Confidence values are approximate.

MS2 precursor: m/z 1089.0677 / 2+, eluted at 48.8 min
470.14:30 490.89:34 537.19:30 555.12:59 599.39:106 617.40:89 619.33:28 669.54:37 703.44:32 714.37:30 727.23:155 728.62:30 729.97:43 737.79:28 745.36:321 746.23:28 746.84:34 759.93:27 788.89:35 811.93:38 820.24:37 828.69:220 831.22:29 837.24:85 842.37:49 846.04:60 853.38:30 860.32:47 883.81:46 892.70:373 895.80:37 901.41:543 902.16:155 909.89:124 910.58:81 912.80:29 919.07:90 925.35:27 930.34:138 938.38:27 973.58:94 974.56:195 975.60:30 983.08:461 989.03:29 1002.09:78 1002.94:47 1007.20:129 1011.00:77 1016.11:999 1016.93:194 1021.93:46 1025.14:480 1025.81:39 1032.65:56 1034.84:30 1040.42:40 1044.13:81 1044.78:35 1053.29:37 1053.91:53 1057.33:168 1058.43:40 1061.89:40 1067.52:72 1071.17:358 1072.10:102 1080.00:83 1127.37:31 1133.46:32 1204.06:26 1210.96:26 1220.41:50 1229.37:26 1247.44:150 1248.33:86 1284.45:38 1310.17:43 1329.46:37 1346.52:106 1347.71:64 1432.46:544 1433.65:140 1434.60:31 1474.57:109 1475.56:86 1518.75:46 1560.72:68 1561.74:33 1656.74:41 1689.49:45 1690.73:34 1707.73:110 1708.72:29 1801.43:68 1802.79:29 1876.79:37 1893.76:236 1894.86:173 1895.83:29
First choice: IVYPTEKVNC[+57.0215]LDKFWHK - firm
Modifications: carbamidomethylation on C10
Elemental formula: C102H153N25O26S
Calculated monoisotopic mass: 2176.1139 Da
Error: +3.2 ppm
Explained intensity: 49%
Protein: LIM and SH3 domain protein 1 (LASP1, Q14847)
Residues: 11-27
Taxon: Homo sapiens
Precursor neutral mass: 2176.121 Da
What each peak is: 470.14 y3 | 727.23 y5-H2O | 737.79 y11 2+ | 745.36 y5 | 746.23 y5 iso1 | 831.22 b7 | 842.37 y6-H2O | 860.32 y6 | 901.41 y14 2+ | 930.34 b8 | 983.08 y15 2+ | 1016.11 b16 2+ | 1080.00 prec-H2O 2+ | 1133.46 y8 | 1229.37 y9-H2O | 1247.44 y9 | 1248.33 y9 iso1 | 1329.46 y10-NH3 | 1346.52 y10 | 1347.71 y10 iso1 | 1432.46 b12 | 1433.65 b12 iso1 | 1474.57 y11 | 1475.56 y11 iso1 | 1560.72 b13 | 1561.74 b13 iso1 | 1707.73 b14 | 1708.72 b14 iso1 | 1876.79 b15-NH3 | 1893.76 b15 | 1894.86 b15 iso1

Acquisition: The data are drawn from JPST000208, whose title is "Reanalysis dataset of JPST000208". The sample was prepared from Homo sapiens. enzyme=trypsin. The instrument used was LTQ Orbitrap Velos. Fragments were measured at unit resolution, so match them within 0.5 m/z.